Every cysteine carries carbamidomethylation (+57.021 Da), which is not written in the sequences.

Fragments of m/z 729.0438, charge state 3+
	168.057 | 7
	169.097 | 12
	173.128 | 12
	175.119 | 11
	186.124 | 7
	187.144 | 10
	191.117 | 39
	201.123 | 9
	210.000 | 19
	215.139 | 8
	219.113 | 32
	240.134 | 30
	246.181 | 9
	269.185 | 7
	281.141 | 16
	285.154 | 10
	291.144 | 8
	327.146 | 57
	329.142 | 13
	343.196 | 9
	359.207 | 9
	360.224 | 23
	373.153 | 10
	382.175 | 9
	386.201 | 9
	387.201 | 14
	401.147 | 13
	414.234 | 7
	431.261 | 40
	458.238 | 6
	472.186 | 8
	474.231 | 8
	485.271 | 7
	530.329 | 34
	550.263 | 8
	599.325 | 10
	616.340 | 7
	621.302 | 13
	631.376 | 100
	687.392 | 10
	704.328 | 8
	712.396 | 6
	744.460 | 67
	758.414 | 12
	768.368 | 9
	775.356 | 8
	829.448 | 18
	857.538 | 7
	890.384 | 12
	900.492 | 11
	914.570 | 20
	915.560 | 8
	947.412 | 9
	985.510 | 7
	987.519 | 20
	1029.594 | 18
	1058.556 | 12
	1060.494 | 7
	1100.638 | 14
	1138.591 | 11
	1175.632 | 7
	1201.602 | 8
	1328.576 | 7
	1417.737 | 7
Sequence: AFYPAAFSTEADGLITVANVK
Probability: 99%
Modifications: none | Molecular formula: C101H153N23O31 | Theoretical neutral mass: 2184.1103 Da | Precursor mass error: -0.3 ppm | Intensity explained: 60% | Bonds covered: 15 of 20 | From protein: subtilisin (TGGT1_204050, S7UVC6) | Location: 416-436 | Residues whose order the peaks leave open: A1-F2, P4-A5, S8-E10, V20-K21
Annotation:
	168.057 | 7 ?
	169.097 | 12 internal PA
	173.128 | 12 internal TV-CO
	175.119 | 11 ?
	186.124 | 7 ?
	187.144 | 10 internal IT-CO
	191.117 | 39 a2
	201.123 | 9 internal TV
	210.000 | 19 ?
	215.139 | 8 internal IT
	219.113 | 32 b2
	240.134 | 30 internal PAA
	246.181 | 9 y2
	269.185 | 7 ?
	281.141 | 16 ?
	285.154 | 10 internal VAN
	291.144 | 8 ?
	327.146 | 57 ?
	329.142 | 13 ?
	343.196 | 9 y3-NH3
	359.207 | 9 ?
	360.224 | 23 y3
	373.153 | 10 ?
	382.175 | 9 b3
	386.201 | 9 internal TVAN
	387.201 | 14 internal PAAF
	401.147 | 13 ?
	414.234 | 7 y4-NH3
	431.261 | 40 y4
	458.238 | 6 ?
	472.186 | 8 ?
	474.231 | 8 internal PAAFS
	485.271 | 7 ?
	530.329 | 34 y5
	550.263 | 8 b5
	599.325 | 10 ?
	616.340 | 7 ?
	621.302 | 13 b6
	631.376 | 100 y6
	687.392 | 10 ?
	704.328 | 8 ?
	712.396 | 6 ?
	744.460 | 67 y7
	758.414 | 12 ?
	768.368 | 9 b7
	775.356 | 8 ?
	829.448 | 18 ?
	857.538 | 7 y8
	890.384 | 12 ?
	900.492 | 11 ?
	914.570 | 20 y9
	915.560 | 8 ?
	947.412 | 9 ?
	985.510 | 7 ?
	987.519 | 20 ?
	1029.594 | 18 y10
	1058.556 | 12 ?
	1060.494 | 7 ?
	1100.638 | 14 y11
	1138.591 | 11 ?
	1175.632 | 7 ?
	1201.602 | 8 ?
	1328.576 | 7 b13
	1417.737 | 7 ?

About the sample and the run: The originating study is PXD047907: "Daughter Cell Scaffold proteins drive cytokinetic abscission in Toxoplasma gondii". Origin (species): Toxoplasma gondii GT1. Recorded for this sample: material: tachyzoites. Protease: trypsin. Instrument for these spectra: Q Exactive.